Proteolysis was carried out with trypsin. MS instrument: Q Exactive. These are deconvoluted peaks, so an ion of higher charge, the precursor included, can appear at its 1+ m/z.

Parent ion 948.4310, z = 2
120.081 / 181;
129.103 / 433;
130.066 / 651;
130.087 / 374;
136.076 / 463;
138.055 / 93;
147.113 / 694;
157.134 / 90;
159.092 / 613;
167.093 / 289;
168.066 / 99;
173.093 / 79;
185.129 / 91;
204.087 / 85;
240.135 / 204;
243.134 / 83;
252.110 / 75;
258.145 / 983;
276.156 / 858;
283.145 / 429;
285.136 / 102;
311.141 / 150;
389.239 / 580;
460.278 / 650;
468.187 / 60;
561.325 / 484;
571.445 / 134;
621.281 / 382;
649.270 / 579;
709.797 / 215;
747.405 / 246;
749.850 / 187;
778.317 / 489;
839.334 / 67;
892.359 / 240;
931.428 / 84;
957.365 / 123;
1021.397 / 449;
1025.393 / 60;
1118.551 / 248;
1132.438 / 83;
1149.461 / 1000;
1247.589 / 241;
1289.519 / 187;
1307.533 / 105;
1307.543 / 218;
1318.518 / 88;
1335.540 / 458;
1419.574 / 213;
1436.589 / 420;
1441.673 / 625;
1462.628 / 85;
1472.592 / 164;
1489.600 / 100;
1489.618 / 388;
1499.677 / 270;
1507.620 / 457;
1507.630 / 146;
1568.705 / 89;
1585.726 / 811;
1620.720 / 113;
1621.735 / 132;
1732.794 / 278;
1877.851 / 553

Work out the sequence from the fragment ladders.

Converting the precursor at m/z 948.4310 (2+) to neutral mass gives 1894.847 Da.

The y ions, taken from the C-terminus, build up from water plus a proton (19.018):
y1 147.113: +128.095 = K
y2 276.156: +129.043 = E
y3 389.239: +113.083 = L/I
y4 460.278: +71.039 = A
y5 561.325: +101.047 = T
y6 747.405: +186.080 = W
y? 1118.551: +371.146 = unidentified residues
y? 1247.589: +129.038 = E
y? 1441.673: +194.084 = H(+57.02)
y? 1585.726: +144.053 = maybe G + S; order not shown
y? 1732.794: +147.068 = F
Interval from the last y ion to the full peptide (MH+): 163.06 = Y

Stepping through the b ions from the N-terminus, beginning from a proton (1.007):
b2 311.141: +310.134 = maybe F + Y; order not shown
b? 649.270: +338.129 = unidentified residues
b? 778.317: +129.047 = E
b? 892.359: +114.042 = N
b? 1021.397: +129.038 = E
b? 1149.461: +128.064 = Q
b? 1335.540: +186.079 = W
b? 1436.589: +101.049 = T
b? 1507.620: +71.031 = A
b? 1620.720: +113.100 = L/I
MH+ - H2O - last b ion: 257.12 = maybe A + W, or E + K; order not shown

What the steps support is YF<144.053>H[Carbamidomethyl]ENEQWTALEK; they leave the rest open. L is written for L/I.

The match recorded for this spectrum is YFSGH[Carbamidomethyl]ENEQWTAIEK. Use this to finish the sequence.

- SG: calculated 144.053, observed 144.053
The peptide's calculated mass is 1894.849 Da.

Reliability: fairly confident, 90%
Ion assignments: [(120.081, "F immonium"), (129.103, "y1-H2O"), (130.087, "y1-NH3"), (136.076, "Y immonium"), (147.113, "y1"), (157.134, "internal AI-CO"), (159.092, "W immonium"), (173.093, "internal TA"), (185.129, "internal AI"), (243.134, "internal IE"), (252.110, "internal GH[Carbamidomethyl]"), (258.145, "y2-H2O"), (276.156, "y2"), (283.145, "a2"), (311.141, "b2"), (389.239, "y3"), (460.278, "y4"), (468.187, "internal SGH[Carbamidomethyl]E"), (561.325, "y5"), (621.281, "a5"), (649.270, "b5"), (709.797, "b11-H2O++"), (747.405, "y6"), (749.850, "y12++"), (778.317, "b6"), (892.359, "b7"), (1021.397, "b8"), (1118.551, "y9"), (1132.438, "b9-NH3"), (1149.461, "b9"), (1247.589, "y10"), (1307.543, "a10"), (1318.518, "b10-NH3"), (1335.540, "b10"), (1419.574, "b11-NH3"), (1436.589, "b11"), (1441.673, "y11"), (1489.618, "b12-H2O"), (1507.620, "b12"), (1568.705, "y13-NH3"), (1585.726, "y13"), (1620.720, "b13"), (1621.735, "b13 iso1"), (1732.794, "y14")]